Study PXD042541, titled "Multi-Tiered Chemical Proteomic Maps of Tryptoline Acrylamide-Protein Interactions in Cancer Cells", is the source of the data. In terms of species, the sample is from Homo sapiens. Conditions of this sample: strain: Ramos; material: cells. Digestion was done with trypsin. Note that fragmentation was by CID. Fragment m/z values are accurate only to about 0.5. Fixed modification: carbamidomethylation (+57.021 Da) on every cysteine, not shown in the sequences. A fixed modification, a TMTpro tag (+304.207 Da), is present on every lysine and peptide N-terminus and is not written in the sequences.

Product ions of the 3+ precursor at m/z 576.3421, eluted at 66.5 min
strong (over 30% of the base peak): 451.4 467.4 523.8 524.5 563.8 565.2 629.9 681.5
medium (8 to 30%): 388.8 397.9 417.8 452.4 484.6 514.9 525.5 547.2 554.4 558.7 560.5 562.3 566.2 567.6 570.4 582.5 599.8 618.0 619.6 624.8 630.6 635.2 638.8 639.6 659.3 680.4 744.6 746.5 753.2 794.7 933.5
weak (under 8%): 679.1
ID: CQALGVITEK
Confidence: probable
PTMs: only the fixed ones
Chemical formula: C63[13C]14H133N15[15N]4O22S
Error: +5.8 ppm
Cleavages seen: 4 of 9
From protein: GTPase Era, mitochondrial (ERAL1, O75616)
Protein's organism: Homo sapiens
Neutral mass: 1726.004 Da
Order taken from the database: C1-G5, T8-E9
Labelled peaks: 397.9 y4 2+, 417.8 b5 2+, 451.4 y1, 452.4 y1 isotope, 467.4 b6 2+, 523.8 b7 2+, 562.3 y2-H2O, 565.2 a2 or b8-H2O 2+, 570.4 precursor-H2O 3+, 629.9 b9-H2O 2+, 681.5 y3, 794.7 y4, 933.5 b6